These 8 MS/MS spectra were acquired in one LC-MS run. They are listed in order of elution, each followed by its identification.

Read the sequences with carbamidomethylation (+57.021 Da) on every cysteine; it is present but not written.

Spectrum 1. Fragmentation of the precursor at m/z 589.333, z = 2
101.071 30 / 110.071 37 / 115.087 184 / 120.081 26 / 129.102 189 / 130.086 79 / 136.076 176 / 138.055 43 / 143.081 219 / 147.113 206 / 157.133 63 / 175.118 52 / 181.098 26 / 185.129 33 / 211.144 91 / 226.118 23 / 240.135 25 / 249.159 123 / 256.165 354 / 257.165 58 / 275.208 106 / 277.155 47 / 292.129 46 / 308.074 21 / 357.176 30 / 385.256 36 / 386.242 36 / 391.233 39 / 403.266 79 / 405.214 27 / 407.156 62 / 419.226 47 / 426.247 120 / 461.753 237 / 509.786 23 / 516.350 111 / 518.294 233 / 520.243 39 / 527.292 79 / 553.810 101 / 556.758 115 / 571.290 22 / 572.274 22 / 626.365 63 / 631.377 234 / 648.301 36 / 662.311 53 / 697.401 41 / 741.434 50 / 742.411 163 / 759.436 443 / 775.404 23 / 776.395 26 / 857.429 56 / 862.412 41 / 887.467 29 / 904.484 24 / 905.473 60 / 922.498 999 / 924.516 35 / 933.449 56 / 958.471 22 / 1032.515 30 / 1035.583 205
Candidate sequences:
  AAIYQDIQKK (99%)
Monoisotopic mass: 1176.6503 Da
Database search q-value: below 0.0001
Fragment matches: 922.50 = y7, 759.44 = y6, 256.17 = b3, 461.75 = y7 2+, 631.38 = y5, 518.29 = y8 2+, 143.08 = b2, 147.11 = y1, 1035.58 = y8, 129.10 = y1-H2O, 115.09 = a2, 136.08 = immonium Y, 742.41 = y6-NH3, 249.16 = int IY-CO, 516.35 = y4, 275.21 = y2, 553.81 = y9 2+, 403.27 = y3, 130.09 = y1-NH3, 157.13 = int AI-CO, 407.16 = int YQD, 905.47 = y7-NH3, 662.31 = b6, 419.23 = b4, 277.16 = int IY, 292.13 = int YQ, 391.23 = a4, 520.24 = int IYQD, 386.24 = y3-NH3, 385.26 = y3-H2O, 185.13 = int AI, 357.18 = int QDI, 101.07 = immonium Q, 405.21 = int IYQ, 904.48 = y7-H2O, 775.40 = b7, 509.79 = y8-NH3 2+
Another precursor seems to contribute: ATM(ox)CAVTPPGR (2+, m/z 588.78): 175.12 = y1, 426.25 = y4, 527.29 = y5, 626.37 = y6, 697.40 = y7, 857.43 = y8

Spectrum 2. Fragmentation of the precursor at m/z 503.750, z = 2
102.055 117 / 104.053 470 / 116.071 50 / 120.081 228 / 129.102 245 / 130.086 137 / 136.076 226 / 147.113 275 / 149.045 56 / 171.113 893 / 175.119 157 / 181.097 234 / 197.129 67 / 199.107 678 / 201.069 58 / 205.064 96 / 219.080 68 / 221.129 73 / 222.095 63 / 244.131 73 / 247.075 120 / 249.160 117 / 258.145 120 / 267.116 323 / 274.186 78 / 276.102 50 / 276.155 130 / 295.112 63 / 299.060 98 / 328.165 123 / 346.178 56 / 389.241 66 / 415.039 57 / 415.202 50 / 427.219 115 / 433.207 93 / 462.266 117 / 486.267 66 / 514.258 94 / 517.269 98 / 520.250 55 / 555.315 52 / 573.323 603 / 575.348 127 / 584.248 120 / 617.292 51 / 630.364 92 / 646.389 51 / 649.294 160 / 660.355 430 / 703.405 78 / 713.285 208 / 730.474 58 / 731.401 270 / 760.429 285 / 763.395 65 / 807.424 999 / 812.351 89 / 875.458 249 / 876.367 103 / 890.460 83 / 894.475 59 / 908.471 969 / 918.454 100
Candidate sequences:
  MDGGALSISR (99%)
Monoisotopic mass: 1005.4913 Da
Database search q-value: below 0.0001
Fragment matches: 104.05 = immonium M, 760.43 = y8, 875.46 = y9, 175.12 = y1, 575.35 = y5, 247.08 = b2, 462.27 = y4, 703.41 = y7, 219.08 = a2, 646.39 = y6, 276.10 = a3
Another precursor seems to contribute: PTFSPSLEK (2+, m/z 503.27): 147.11 = y1, 199.11 = b2, 276.16 = y2, 346.18 = b3, 389.24 = y3, 433.21 = b4, 573.32 = y5, 617.29 = b6, 660.36 = y6, 807.42 = y7, 908.47 = y8

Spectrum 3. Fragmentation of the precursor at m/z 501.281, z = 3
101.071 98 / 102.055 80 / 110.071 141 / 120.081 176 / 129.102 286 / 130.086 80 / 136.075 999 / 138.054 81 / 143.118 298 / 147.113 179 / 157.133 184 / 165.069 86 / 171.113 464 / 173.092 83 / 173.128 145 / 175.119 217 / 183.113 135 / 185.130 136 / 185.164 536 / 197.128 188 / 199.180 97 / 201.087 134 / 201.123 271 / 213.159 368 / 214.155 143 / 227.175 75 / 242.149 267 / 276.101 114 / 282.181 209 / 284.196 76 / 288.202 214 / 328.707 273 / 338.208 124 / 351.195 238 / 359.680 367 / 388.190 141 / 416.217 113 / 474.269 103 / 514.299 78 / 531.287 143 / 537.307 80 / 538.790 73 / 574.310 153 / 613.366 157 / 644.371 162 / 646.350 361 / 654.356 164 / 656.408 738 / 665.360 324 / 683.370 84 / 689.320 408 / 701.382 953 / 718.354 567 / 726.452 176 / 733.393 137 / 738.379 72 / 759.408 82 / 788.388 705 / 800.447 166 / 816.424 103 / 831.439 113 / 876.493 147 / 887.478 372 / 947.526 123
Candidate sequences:
  QLLAEAGYPNGLKK (99%)
Monoisotopic mass: 1500.8300 Da
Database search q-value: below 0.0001
Fragment matches: 136.08 = immonium Y, 656.41 = y6, 665.36 = b7-H2O, 129.10 = y1-H2O, 328.71 = y6 2+, 242.15 = b2, 147.11 = y1, 574.31 = y11 2+, 876.49 = y8, 214.16 = a2, 338.21 = b3-NH3, 947.53 = y9, 474.27 = y9 2+, 101.07 = a1, 683.37 = b7, 130.09 = y1-NH3, 102.06 = immonium E, 537.31 = b5-H2O, 538.79 = y10 2+

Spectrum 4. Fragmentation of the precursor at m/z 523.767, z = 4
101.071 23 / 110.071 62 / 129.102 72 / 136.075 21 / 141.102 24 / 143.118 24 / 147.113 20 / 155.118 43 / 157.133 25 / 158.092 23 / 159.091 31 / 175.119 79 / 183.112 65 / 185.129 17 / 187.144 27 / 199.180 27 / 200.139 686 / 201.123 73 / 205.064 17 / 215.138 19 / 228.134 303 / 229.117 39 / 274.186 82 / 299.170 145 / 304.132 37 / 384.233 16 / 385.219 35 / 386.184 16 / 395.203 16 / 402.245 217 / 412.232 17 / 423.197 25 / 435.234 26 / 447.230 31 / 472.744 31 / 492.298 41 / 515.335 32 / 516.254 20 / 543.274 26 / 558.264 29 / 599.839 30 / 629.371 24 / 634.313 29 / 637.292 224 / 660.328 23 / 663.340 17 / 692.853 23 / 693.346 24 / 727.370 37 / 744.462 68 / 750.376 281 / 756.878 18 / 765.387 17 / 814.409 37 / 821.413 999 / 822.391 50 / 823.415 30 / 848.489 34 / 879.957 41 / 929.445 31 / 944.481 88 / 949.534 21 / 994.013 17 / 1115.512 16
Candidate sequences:
  ITDLHQGIVWGTHTEQTR (90%)
Monoisotopic mass: 2091.0498 Da
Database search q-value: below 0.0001
Fragment matches: 175.12 = y1, 110.07 = immonium H, 929.45 = y8, 159.09 = immonium W, 634.31 = y5, 558.26 = y9 2+, 187.14 = a2, 660.33 = y17 3+, 158.09 = y1-NH3, 692.85 = y12 2+, 101.07 = immonium Q, 215.14 = b2, 756.88 = y13 2+, 765.39 = b7, 386.18 = y6 2+, 1115.51 = y9

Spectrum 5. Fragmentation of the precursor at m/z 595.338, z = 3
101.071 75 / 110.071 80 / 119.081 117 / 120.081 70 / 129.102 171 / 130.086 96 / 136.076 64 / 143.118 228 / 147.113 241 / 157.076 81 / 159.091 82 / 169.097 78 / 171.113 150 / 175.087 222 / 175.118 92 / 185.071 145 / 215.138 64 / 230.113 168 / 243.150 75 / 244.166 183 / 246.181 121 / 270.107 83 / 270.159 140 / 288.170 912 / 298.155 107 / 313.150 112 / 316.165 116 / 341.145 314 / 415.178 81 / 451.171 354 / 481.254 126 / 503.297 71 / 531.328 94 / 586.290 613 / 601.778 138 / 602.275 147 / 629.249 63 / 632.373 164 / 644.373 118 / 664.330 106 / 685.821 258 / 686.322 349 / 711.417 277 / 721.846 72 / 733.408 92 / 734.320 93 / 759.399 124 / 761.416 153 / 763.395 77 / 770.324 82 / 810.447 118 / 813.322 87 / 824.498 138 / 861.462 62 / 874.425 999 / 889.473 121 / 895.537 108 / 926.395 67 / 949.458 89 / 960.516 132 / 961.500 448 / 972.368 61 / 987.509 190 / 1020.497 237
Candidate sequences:
  RPVTGTVLAQETGVSLR (90%)
Monoisotopic mass: 1782.9952 Da
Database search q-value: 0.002
Fragment matches: 711.42 = b7, 632.37 = y6, 761.42 = y7, 824.50 = b8, 960.52 = y9, 889.47 = y8, 895.54 = b9, 531.33 = y5, 175.12 = y1, 101.07 = immonium Q, 503.30 = b10-H2O 2+

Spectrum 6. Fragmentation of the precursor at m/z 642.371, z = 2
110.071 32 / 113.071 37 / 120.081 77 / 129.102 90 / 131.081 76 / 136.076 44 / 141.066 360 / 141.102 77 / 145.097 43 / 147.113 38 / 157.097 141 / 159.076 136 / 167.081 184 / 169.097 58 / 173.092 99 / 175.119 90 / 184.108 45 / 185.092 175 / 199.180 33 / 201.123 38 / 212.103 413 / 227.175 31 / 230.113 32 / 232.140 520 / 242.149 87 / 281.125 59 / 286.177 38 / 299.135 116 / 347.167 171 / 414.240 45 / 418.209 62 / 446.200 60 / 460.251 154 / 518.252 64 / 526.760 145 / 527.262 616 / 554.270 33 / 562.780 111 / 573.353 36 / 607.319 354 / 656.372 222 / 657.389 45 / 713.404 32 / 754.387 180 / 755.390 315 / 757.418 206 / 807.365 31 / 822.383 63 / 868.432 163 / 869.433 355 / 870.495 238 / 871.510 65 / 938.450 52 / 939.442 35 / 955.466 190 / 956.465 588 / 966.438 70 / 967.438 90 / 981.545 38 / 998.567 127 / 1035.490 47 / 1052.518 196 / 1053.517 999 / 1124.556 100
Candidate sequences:
  TAIQLTPEAAIR (90%)
Monoisotopic mass: 1282.7245 Da
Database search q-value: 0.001
Fragment matches: 870.50 = y8, 656.37 = y6, 757.42 = y7, 998.57 = y9, 173.09 = b2, 175.12 = y1, 414.24 = b4, 145.10 = a2, 981.55 = y9-NH3, 286.18 = b3

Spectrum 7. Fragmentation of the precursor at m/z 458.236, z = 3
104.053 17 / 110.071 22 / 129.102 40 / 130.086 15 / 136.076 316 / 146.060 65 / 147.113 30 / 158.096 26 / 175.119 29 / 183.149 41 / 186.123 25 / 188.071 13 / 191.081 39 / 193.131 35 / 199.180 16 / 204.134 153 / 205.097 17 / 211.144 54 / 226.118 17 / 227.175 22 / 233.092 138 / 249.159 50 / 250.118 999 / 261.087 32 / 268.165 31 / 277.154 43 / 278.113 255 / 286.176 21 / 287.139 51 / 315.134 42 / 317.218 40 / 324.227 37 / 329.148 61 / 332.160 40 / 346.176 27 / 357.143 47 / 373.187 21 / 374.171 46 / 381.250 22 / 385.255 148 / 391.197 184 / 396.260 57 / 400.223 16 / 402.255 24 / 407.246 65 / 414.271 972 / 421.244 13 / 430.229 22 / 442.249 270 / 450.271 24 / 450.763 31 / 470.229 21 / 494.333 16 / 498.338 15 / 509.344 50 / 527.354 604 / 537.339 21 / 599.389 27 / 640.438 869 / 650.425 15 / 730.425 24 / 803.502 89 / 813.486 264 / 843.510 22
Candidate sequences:
  NDYHIMTLPLR (85%)
Monoisotopic mass: 1371.6969 Da
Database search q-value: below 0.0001
Fragment matches: 136.08 = immonium Y, 385.26 = y3, 193.13 = y3 2+, 175.12 = y1, 599.39 = y5, 730.43 = y6, 843.51 = y7, 110.07 = immonium H, 104.05 = immonium M, 498.34 = y4

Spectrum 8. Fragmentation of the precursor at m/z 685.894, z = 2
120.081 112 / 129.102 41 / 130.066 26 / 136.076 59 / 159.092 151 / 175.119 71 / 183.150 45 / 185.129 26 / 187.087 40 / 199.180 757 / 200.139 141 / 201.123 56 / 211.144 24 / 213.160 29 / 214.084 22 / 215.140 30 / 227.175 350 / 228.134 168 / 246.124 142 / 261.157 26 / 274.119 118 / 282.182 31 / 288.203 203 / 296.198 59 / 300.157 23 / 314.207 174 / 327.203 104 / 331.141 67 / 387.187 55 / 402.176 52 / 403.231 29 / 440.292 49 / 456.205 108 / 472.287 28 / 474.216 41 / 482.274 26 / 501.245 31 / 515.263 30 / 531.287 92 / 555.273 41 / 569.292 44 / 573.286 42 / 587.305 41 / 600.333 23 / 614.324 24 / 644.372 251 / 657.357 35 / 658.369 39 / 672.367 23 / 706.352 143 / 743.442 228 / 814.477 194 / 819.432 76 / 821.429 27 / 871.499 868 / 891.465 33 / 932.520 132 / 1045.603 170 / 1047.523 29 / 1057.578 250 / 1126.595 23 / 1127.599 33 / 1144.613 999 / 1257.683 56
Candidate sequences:
  IISWGAVIQDLR (99%)
Monoisotopic mass: 1369.7718 Da
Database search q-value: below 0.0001
Fragment matches: 1144.61 = y10, 871.50 = y8, 199.18 = a2, 227.18 = b2, 644.37 = y5, 1057.58 = y9, 743.44 = y6, 288.20 = y2, 814.48 = y7, 314.21 = b3, 159.09 = immonium W, 246.12 = int SW-CO, 274.12 = int SW, 531.29 = y4, 175.12 = y1, 331.14 = int SWG, 296.20 = b3-H2O, 1257.68 = y11, 201.12 = int IS, 402.18 = int SWGA, 403.23 = y3, 213.16 = int VI, 482.27 = b4-H2O, 1126.60 = y10-H2O
Another precursor seems to contribute: NIVIIIPSFAER (2+, m/z 686.40): 228.13 = b2, 327.20 = b3, 706.35 = y6, 819.43 = y7, 932.52 = y8, 1045.60 = y9

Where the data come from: The protease used was trypsin. Precursors were fragmented using HCD; instrument: Orbitrap Exploris 480.